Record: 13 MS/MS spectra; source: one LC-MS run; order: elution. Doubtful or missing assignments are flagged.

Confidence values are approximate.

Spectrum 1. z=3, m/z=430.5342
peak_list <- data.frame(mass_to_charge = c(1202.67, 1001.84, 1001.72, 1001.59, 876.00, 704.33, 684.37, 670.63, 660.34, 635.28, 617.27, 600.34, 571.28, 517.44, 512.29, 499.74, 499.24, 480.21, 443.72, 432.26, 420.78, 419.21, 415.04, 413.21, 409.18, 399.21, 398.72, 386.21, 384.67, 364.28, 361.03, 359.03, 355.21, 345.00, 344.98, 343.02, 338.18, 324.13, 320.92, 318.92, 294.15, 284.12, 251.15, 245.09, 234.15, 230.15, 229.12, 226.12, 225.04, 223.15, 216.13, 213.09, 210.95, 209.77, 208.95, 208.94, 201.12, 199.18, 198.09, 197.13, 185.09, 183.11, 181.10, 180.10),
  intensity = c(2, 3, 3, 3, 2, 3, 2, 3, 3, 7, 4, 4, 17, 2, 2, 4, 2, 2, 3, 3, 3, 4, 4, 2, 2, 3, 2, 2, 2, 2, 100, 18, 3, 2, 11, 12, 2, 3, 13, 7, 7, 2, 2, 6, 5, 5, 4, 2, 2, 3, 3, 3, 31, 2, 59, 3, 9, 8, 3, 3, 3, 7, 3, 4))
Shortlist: {"IDPM(+15.99)TVHADM(+15.99)K": 0.90}
Molecular formula: C53H88N14O19S2
Bond coverage: 5 of 10
Fragment ions:
201.12,a2
229.12,b2
230.15,y2-CH4SO
294.15,y2
409.18,y3
480.21,y4
617.27,y5

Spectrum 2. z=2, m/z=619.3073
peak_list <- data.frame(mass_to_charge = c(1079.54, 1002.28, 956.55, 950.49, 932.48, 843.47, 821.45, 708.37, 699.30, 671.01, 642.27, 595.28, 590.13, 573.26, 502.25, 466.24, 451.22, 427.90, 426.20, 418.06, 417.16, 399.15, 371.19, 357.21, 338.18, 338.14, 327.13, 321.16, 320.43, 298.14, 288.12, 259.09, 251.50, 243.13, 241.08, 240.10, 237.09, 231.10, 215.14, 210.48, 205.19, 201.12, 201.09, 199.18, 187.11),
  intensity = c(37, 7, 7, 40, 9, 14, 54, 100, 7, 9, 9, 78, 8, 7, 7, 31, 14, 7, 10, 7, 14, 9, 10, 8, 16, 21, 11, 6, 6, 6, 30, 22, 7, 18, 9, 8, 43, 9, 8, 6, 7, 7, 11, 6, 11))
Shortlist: {"SAEELLEQYR": 0.99}
Molecular formula: C53H84N14O20
Bond coverage: 7 of 9
Fragment ions:
201.09,int(AE)
215.14,int(EL-CO)
231.10,int(EE-CO)
241.08,int(EE-H2O)
243.13,int(EL)
259.09,int(EE)
288.12,b3
321.16,y2-NH3
338.18,y2
371.19,int(LEQ)
399.15,b4-H2O
417.16,b4
466.24,y3
595.28,y4
708.37,y5
821.45,y6
932.48,y7-H2O
950.49,y7
1079.54,y8

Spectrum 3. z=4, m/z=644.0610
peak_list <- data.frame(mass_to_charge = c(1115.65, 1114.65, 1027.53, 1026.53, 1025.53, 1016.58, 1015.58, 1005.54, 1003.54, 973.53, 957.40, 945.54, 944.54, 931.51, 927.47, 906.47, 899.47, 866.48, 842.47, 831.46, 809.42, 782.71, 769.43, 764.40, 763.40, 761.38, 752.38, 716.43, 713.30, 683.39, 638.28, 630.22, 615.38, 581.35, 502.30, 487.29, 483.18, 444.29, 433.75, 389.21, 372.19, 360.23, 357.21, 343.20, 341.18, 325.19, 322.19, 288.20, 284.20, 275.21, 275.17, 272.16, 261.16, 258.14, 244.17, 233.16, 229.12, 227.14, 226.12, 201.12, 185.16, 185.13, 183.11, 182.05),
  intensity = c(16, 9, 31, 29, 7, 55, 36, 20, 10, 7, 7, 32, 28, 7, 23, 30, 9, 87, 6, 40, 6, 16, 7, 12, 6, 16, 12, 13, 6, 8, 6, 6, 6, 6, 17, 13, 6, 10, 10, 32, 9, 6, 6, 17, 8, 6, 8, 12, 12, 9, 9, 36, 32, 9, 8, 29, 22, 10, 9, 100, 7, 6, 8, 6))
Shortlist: {"DLDTEHM(+15.99)VLSMGPQHPSTHGVLR": 0.90}
Molecular formula: C108H173N33O36S2
Bond coverage: 9 of 22
Fragment ions:
201.12,a2
229.12,b2
288.20,y2
433.75,y8++
444.29,y4
483.18,int(DTEH)
581.35,y5
752.38,y14++
769.43,y7
866.48,y8
957.40,b8
1003.54,y9

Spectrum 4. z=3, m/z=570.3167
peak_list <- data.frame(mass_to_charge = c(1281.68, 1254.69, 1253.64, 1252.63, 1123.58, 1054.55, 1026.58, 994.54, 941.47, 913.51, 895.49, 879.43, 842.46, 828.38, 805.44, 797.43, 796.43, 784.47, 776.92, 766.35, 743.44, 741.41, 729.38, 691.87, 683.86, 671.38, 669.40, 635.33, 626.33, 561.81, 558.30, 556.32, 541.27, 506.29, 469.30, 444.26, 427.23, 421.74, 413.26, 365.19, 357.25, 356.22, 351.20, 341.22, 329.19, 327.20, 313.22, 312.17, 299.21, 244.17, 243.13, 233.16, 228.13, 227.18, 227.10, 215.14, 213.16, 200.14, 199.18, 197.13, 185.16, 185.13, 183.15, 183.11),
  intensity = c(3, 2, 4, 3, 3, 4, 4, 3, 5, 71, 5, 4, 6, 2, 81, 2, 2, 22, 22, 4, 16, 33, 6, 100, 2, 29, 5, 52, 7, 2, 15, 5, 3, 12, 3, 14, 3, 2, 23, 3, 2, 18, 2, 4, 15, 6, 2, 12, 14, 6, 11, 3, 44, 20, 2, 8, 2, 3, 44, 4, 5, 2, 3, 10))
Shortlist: {"VGAVIEEADRLNIPGR": 0.99}
Molecular formula: C73H125N23O24
Bond coverage: 10 of 15
Fragment ions:
185.16,int(VI-CO)
200.14,a3
213.16,int(VI)
215.14,int(IE-CO)
228.13,b3
243.13,int(IE)
299.21,a4
312.17,y3-NH3
327.20,b4
329.19,y3
341.22,int(LNI)
413.26,y7++
506.29,y9++
556.32,y5
561.81,y10-H2O++
626.33,y11-H2O++
635.33,y11++
669.40,y6
691.87,y12++
741.41,y13++
776.92,y14++
796.43,y15-H2O++
805.44,y15++
994.54,y9-NH3
1123.58,y10-NH3
1252.63,y11-NH3
1253.64,y11-NH3 M+1
Likely also present: LIEIINPTAR (2+, m/z 570.34): b2 227.18, b3 356.22, y4 444.26, b4 469.30, y5 558.30, y6 671.38, y7 784.47, y8 913.51

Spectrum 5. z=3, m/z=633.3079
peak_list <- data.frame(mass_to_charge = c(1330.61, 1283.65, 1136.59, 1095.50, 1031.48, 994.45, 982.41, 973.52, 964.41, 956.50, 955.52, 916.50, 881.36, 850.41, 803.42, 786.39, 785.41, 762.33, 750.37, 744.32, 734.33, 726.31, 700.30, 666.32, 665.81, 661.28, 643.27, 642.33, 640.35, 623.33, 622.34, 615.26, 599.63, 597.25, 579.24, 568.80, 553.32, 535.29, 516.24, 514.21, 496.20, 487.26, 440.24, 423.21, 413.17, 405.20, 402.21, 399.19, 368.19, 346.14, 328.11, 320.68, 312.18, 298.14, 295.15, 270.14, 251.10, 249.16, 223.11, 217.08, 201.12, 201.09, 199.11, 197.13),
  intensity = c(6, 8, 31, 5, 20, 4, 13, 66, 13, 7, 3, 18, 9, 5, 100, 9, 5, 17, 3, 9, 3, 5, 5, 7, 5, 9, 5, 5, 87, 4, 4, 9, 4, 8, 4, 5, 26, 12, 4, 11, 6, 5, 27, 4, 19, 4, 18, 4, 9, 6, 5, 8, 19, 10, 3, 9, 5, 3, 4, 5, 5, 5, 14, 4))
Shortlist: {"TPAEDTFYGLYSLQHR": 0.98}
Molecular formula: C86H124N22O27
Bond coverage: 14 of 15
Fragment ions:
199.11,b2
201.09,int(AE)
201.12,int(SL)
217.08,int(DT)
223.11,int(YS-CO)
251.10,int(YS)
270.14,b3
295.15,y2-NH3
298.14,int(PAE)
312.18,y2
320.68,y5++
399.19,b4
402.21,y6++
413.17,int(PAED)
423.21,y3-NH3
440.24,y3
487.26,y8++
496.20,b5-H2O
514.21,b5
553.32,y4
568.80,y9++
597.25,b6-H2O
599.63,y15+++
615.26,b6
622.34,y5-H2O
623.33,y5-NH3
640.35,y5
642.33,y10++
661.28,int(PAEDTF)
734.33,a7
744.32,b7-H2O
750.37,y12++
762.33,b7
785.41,y6-H2O
786.39,y6-NH3
803.42,y6
850.41,y14++
916.50,y7
955.52,y8-H2O
956.50,y8-NH3
964.41,b9-H2O
973.52,y8
982.41,b9
1095.50,b10
1136.59,y9
1283.65,y10

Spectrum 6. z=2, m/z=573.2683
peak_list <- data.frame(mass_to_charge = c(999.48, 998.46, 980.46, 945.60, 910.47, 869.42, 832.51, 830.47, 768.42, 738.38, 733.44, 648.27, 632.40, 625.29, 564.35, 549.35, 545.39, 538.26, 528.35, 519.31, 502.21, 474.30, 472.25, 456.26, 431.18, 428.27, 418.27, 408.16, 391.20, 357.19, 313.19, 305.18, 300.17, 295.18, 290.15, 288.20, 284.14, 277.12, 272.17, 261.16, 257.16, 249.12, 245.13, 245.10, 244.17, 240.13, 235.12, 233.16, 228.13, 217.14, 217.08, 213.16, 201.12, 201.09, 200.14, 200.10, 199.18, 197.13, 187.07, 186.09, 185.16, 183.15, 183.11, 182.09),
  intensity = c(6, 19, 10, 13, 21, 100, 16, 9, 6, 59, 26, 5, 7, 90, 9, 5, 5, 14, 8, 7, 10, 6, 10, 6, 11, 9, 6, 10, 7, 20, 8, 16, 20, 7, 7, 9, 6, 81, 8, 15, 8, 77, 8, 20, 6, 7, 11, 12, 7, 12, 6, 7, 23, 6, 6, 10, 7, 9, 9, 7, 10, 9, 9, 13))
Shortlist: {"FEMLSFTDR": 0.99}
Molecular formula: C51H76N12O16S
Bond coverage: 7 of 8
Fragment ions:
183.11,int(LS-H2O)
201.12,int(LS)
217.08,int(TD)
217.14,int(ML-CO)
245.13,int(ML)
249.12,a2
277.12,b2
290.15,y2
391.20,y3
408.16,b3
538.26,y4
625.29,y5
738.38,y6
869.42,y7
998.46,y8

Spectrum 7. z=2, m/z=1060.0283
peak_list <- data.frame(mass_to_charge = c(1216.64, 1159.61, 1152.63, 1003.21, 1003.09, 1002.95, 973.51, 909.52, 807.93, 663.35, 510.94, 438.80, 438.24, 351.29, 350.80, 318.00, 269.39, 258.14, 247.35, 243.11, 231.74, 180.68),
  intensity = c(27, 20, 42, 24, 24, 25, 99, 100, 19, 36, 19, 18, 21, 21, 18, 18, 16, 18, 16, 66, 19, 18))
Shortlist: {"NGAFDPSTIGSVPNVGLM(+15.99)AQK": 0.90}
Molecular formula: C91H147N25O31S
Bond coverage: 6 of 20
Fragment ions:
243.11,b3
258.14,y2-NH3
663.35,y6
807.93,y16++
909.52,y9-CH4SO
973.51,y9
1152.63,y12-CH4SO
1159.61,y11
1216.64,y12

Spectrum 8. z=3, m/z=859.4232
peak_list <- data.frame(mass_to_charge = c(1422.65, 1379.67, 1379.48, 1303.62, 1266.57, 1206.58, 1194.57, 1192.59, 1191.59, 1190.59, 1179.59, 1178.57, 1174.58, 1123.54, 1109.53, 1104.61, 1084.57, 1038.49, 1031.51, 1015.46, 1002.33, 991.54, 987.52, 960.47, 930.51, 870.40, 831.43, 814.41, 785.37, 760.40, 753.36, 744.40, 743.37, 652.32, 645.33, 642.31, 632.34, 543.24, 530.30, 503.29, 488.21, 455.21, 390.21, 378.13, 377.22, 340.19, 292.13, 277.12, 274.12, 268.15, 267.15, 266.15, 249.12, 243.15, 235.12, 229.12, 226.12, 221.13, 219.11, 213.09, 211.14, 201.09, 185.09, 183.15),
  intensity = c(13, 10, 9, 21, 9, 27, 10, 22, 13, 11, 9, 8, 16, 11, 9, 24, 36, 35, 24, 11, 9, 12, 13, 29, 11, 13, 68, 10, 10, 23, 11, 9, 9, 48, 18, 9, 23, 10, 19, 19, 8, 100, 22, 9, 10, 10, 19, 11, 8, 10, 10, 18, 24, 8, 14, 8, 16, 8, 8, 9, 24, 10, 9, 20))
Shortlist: {"EFLNKPAATSDVPPAPAGFDFDAAK": 0.90}
Molecular formula: C118H174N28O37
Bond coverage: 8 of 24
Fragment ions:
226.12,int(PAG)
249.12,a2
266.15,int(PPA)
277.12,b2
378.13,int(DFD)
488.21,int(PAGFD)
543.24,int(PAATSD)
632.34,b5
652.32,y13++
870.40,y8
1038.49,y10
1109.53,y11
1174.58,b11
1206.58,y12
1303.62,y13
Likely also present: LDIPHPEYGTATTFAEAQEITNR (3+, m/z 858.75): b2 229.12, y3 390.21, y4 503.29, y6 760.40, y7 831.43, y8 960.47, y9 1031.51, b10 1123.54, y10 1178.57, b11 1194.57

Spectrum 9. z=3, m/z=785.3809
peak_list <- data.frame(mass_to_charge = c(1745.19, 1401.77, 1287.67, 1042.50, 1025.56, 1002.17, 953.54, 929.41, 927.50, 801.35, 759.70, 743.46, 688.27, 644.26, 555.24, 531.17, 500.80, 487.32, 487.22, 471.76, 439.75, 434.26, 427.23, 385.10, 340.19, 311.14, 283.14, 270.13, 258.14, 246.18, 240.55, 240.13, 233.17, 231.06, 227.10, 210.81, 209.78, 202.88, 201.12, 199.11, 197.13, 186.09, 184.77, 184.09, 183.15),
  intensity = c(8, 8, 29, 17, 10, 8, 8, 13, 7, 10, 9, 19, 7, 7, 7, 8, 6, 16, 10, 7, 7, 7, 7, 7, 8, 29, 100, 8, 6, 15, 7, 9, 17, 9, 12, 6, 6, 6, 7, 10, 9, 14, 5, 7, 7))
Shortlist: {"YFLDDDGQLSNDFSHIQIVK": 0.60, "none of these": 0.40}
Fragment ions:
246.18,y2
283.14,a2
311.14,b2
487.32,y4
953.54,y8-H2O
1287.67,y11

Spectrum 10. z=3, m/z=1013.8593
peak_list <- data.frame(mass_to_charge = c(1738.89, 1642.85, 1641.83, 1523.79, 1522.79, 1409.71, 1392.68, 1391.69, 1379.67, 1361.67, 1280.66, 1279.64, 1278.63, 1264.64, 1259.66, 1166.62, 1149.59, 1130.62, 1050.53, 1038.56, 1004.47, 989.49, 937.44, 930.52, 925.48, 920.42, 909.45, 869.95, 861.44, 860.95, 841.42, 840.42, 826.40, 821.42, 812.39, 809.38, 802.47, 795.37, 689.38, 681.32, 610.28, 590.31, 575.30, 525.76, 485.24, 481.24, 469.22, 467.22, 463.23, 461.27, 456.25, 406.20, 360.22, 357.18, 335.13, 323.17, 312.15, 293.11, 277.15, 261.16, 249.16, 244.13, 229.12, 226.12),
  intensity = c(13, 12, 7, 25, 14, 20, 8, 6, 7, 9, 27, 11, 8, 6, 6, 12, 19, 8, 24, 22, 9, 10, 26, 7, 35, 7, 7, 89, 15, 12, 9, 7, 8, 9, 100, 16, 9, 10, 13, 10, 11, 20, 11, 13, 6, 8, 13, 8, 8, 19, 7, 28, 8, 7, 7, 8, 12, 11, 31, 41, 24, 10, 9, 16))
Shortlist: {"GLVGEVDNGYIAIPPGAGTEAQQLVETVNK": 0.90}
Molecular formula: C133H215N35O46
Bond coverage: 12 of 29
Fragment ions:
226.12,int(PGA)
244.13,y2-NH3
261.16,y2
323.17,int(PPGA)
335.13,int(NGY)
360.22,y3
456.25,b5
461.27,y4
481.24,int(PPGAGT)
590.31,y5
689.38,y6
802.47,y7
821.42,y16++
841.42,b9
860.95,y17-H2O++
861.44,y17-NH3++
869.95,y17++
930.52,y8
1004.47,b10
1641.83,y16
1738.89,y17
Likely also present: LYEVLENQIIPTFYER (2+, m/z 1014.03): b2 277.15, b3 406.20, y3 467.22, y6 812.39, y7 925.48, b8 989.49, y8 1038.56, y9 1166.62, y10 1280.66, y11 1409.71, y12 1522.79

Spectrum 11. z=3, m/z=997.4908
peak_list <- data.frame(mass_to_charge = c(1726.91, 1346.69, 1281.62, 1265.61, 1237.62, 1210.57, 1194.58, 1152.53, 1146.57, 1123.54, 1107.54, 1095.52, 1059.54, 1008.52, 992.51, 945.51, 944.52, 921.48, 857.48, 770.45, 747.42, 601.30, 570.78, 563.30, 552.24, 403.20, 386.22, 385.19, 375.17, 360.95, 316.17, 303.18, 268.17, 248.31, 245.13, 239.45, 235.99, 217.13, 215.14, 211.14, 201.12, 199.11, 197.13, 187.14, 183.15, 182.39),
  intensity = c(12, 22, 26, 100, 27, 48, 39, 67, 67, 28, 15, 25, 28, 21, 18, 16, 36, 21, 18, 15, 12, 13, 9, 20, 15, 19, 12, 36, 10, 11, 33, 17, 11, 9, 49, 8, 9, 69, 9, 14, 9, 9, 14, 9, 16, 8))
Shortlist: {"LTAWELEHDGIPFASISDSSSAILM(+15.99)QR": 0.90}
Molecular formula: C131H204N34O44S
Bond coverage: 12 of 26
Fragment ions:
187.14,a2
197.13,b2-H2O
215.14,b2
268.17,b3-H2O
303.18,y2
316.17,int(PFA)
386.22,y3-CH4SO
403.20,int(PFAS)
563.30,y4
601.30,b5
747.42,y6
770.45,y7-CH4SO
857.48,y8-CH4SO
921.48,y8
944.52,y9-CH4SO
1008.52,y9
1059.54,y10-CH4SO
1095.52,b9
1123.54,y10
1146.57,y11-CH4SO
1152.53,b10
1210.57,y11
1237.62,a11
1265.61,b11
1346.69,y13-CH4SO

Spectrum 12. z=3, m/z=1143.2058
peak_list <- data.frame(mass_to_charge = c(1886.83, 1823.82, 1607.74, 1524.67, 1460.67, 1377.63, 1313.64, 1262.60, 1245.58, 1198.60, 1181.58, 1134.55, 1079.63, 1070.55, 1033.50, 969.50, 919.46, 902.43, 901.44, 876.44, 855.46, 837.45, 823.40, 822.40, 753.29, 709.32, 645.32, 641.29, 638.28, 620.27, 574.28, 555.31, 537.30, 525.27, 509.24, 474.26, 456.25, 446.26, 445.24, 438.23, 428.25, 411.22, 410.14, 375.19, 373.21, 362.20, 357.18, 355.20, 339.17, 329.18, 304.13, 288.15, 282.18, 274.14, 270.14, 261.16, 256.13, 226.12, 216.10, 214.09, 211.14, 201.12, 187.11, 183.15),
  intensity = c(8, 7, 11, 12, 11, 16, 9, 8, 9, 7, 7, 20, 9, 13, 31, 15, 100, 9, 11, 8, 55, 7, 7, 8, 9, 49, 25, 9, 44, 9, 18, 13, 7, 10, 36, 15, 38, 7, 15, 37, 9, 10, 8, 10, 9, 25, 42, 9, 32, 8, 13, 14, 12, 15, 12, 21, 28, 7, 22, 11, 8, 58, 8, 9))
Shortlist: {"TVSSVVSSFFATSQLSQFM(+15.99)DQTNPLAEM(+15.99)TNK": 0.99}
Molecular formula: C147H231N37O53S2
Bond coverage: 17 of 30
Fragment ions:
183.15,int(PL-CO)
187.11,int(VS)
201.12,b2
211.14,int(PL)
216.10,int(SQ)
256.13,int(VSS-H2O)
261.16,y2
270.14,b3-H2O
274.14,int(VSS)
282.18,int(PLA)
288.15,b3
329.18,int(SQL)
357.18,b4-H2O
362.20,y3
373.21,int(VSSV)
375.19,b4
410.14,int(FM(+15.99)D)
411.22,int(PLAE)
445.24,y4-CH4SO
446.26,a5
456.25,b5-H2O
474.26,b5
509.24,y4
555.31,b6-H2O
574.28,y5-CH4SO
620.27,y5-H2O
638.28,y5
645.32,y6-CH4SO
709.32,y6
822.40,y7
855.46,y8-CH4SO
876.44,b9-H2O
901.44,y8-H2O
902.43,y8-NH3
919.46,y8
969.50,y9-CH4SO
1033.50,y9
1070.55,y10-CH4SO
1134.55,y10
1198.60,y11-CH4SO
1245.58,y11-NH3
1262.60,y11
1313.64,y12-CH4SO
1377.63,y12
1460.67,y13-CH4SO
1524.67,y13
1607.74,y14-CH4SO
1886.83,y16

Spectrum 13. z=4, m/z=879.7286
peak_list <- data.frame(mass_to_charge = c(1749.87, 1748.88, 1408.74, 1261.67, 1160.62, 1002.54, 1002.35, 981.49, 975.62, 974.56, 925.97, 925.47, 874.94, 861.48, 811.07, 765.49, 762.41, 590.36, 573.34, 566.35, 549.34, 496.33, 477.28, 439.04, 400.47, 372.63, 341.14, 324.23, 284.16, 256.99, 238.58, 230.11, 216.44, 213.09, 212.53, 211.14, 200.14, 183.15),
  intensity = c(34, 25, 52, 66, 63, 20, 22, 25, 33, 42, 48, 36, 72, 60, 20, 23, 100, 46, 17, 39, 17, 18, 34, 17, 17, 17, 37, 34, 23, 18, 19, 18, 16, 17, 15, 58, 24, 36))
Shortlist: {"AKPLILEPIYSLTVQTPDQFTGEIVGDISSKR": 0.90}
Molecular formula: C159H259N39O50
Bond coverage: 13 of 31
Fragment ions:
183.15,int(PL-CO)
200.14,b2
211.14,int(PL)
213.09,int(PD)
230.11,int(QT)
324.23,int(PLI)
341.14,int(PDQ)
477.28,y4
566.35,int(PLILE)
573.34,y5-NH3
590.36,y5
762.41,y7
765.49,b7
861.48,y8
874.94,y16++
925.47,y17++
925.97,y17++ M+1
974.56,y9
975.62,b9
1160.62,y11
1261.67,y12
1408.74,y13
1748.88,y16
1749.87,y16 M+1

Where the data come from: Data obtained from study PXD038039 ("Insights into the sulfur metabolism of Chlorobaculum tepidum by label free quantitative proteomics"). This one is from Chlorobaculum tepidum TLS. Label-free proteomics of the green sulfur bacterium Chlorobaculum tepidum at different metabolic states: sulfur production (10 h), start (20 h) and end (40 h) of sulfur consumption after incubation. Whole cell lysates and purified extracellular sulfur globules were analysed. Sample details: material: whole cell lysate; time: 20 hours post incubation. Protein digestion was performed with trypsin. Fragmentation method: HCD.